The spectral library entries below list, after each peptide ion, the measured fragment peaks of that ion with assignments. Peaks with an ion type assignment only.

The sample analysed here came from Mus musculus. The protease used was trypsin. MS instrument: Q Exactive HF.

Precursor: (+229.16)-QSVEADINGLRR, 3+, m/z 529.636
102.056 Th, 15 (imm(E))
112.088 Th, 16 (imm(R-NH3))
157.109 Th, 4 (y1-H2O)
158.093 Th, 5 (y1-NH3)
159.113 Th, 7 (internal SV-CO)
172.072 Th, 3 (internal NG)
175.119 Th, 57 (y1)
187.072 Th, 4 (internal AD)
187.108 Th, 4 (internal SV)
201.124 Th, 6 (internal VE-CO)
228.135 Th, 3 (internal IN)
229.119 Th, 4 (internal VE)
230.171 Th, 21 (tag ion)
251.167 Th, 8 (y4^2)
285.156 Th, 4 (internal ING)
298.104 Th, 4 (internal EAD-H2O)
299.675 Th, 8 (y5-NH3^2)
308.189 Th, 11 (y5^2)
314.195 Th, 3 (y2-NH3)
316.115 Th, 3 (internal EAD)
330.234 Th, 9 (a1)
331.221 Th, 2 (y2)
356.217 Th, 4 (y6-NH3^2)
358.230 Th, 23 (b1)
364.731 Th, 100 (y6^2)
417.268 Th, 3 (a2)
422.244 Th, 4 (y7^2)
427.251 Th, 7 (b2-H2O)
427.278 Th, 3 (y3-NH3)
441.258 Th, 4 (internal NGLR)
445.262 Th, 34 (b2)
457.763 Th, 13 (y8^2)
484.300 Th, 16 (y4-NH3)
501.327 Th, 7 (y4)
516.336 Th, 9 (a3)
522.285 Th, 3 (y9^2)
523.629 Th, 3 (precursor-H2O^3)
523.961 Th, 4 (precursor-NH3^3)
526.318 Th, 4 (b3-H2O)
544.331 Th, 27 (b3)
571.819 Th, 3 (y10^2)
598.344 Th, 31 (y5-NH3)
645.379 Th, 5 (a4)
673.373 Th, 39 (b4)
711.428 Th, 9 (y6-NH3)
728.454 Th, 7 (y6)
744.411 Th, 9 (b5)
826.453 Th, 6 (y7-NH3)
841.427 Th, 2 (b6-H2O)
842.416 Th, 2 (b6-NH3)
859.438 Th, 61 (b6)
897.493 Th, 7 (y8-NH3)
972.519 Th, 3 (b7)
1026.536 Th, 5 (y9-NH3)
1212.640 Th, 5 (y11-NH3)
Chance of being right: 99%